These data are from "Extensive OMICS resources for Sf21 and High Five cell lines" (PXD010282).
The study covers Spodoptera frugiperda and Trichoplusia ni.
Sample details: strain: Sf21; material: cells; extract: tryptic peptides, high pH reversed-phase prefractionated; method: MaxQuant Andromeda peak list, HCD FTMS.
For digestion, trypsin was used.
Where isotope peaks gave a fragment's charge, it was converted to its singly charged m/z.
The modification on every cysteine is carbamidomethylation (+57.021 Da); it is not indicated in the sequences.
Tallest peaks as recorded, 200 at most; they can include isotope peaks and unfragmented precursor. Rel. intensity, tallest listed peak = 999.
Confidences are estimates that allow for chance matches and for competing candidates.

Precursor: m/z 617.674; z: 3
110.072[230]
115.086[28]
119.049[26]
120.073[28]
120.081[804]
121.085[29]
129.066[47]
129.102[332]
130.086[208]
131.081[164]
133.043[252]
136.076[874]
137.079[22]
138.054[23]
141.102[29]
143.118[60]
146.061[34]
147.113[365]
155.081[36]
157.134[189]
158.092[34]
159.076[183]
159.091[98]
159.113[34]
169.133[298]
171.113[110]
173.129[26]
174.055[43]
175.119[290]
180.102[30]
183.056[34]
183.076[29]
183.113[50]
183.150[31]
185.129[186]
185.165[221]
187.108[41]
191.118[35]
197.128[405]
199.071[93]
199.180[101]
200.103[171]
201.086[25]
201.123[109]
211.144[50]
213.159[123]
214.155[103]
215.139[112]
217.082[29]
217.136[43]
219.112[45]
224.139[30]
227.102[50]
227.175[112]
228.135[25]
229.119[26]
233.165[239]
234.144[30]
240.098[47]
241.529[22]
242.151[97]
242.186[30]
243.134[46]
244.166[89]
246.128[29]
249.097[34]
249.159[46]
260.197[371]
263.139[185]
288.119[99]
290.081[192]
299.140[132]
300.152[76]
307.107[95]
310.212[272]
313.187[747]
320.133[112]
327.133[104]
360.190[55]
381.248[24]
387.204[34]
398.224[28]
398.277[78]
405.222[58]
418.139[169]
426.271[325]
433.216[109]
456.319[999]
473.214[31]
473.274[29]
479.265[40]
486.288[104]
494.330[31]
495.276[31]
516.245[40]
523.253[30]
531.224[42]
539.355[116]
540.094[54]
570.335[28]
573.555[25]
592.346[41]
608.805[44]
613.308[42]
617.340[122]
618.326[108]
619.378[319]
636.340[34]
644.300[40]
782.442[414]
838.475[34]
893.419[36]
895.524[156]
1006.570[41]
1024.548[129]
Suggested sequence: IAQLICEQIYYPVLK
Est. probability: 99%
Next best: -
Modified residues: only the fixed ones
Elemental formula: C87H139N19O23S
Monoisotopic mass: 1850.0012 Da
Explained intensity: 46%
Bond coverage: 10 of 14
Protein match: Deoxyuridine 5'-triphosphate nucleotidohydrolase (LOC118278241, A0A9R0ESG6)
Location: 111-125
Measured neutral mass: 1850.000 Da
Peak annotations: 129.102 -> y1-18 | 130.086 -> y1-17 | 133.043 -> C(cam) immonium | 136.076 -> Y immonium | 137.079 -> Y immonium iso1 | 147.113 -> y1 | 157.134 -> a2 | 185.129 -> b2 | 242.186 -> y2-18 | 260.197 -> y2 | 310.212 -> int(PVL) | 313.187 -> b3 | 360.190 -> int(YPV) | 387.204 -> int(LIC) | 398.277 -> a4 | 418.139 -> int(CEQ) | 426.271 -> b4 | 456.319 -> y4 | 473.274 -> int(YPVL) | 523.253 -> int(YYPV) | 531.224 -> int(ICEQ) | 539.355 -> b5 | 619.378 -> y5 | 782.442 -> y6 | 895.524 -> y7 | 1006.570 -> y8-17